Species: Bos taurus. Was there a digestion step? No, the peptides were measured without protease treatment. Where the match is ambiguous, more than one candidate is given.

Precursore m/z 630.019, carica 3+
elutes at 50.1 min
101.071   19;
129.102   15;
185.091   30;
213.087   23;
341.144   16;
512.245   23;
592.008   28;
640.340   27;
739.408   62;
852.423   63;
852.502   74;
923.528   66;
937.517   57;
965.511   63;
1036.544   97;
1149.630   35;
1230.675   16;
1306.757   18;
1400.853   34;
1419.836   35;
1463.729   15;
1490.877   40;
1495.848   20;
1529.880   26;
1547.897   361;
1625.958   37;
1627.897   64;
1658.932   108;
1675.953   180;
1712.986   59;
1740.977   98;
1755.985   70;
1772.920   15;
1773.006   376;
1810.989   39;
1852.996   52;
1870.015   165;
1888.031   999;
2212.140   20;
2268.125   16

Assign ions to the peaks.
101.071 imm Q, 185.091 a2, 213.087 b2, 341.144 b3, 512.245 y4, 640.340 y5, 739.408 y6, 852.423 b8, 923.528 y8, 937.517 a9, 965.511 b9, 1036.544 b10, 1149.630 b11, 1306.757 y11, 1419.836 y12, 1490.877 y13, 1495.848 b14-H2O, 1529.880 y14-H2O, 1547.897 y14, 1627.897 b15, 1658.932 y15-NH3, 1675.953 y15, 1712.986 a16, 1740.977 b16, 1755.985 y16-NH3, 1773.006 y16, 1888.031 precursor

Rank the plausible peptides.
DPQGALRNIAIVKHNLE, probability 99%

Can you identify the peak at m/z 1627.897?
The peak at m/z 1627.897 is the ion b15, which here means the first 15 residues (DPQGALRNIAIVKHN), charge 1+.

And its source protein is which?
MHC class II antigen (BoLA-DQA, A0A8T9EC34), residues 81 to 97.

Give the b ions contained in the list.
b2, b3, b8, b9, b10, b11, b15 and b16.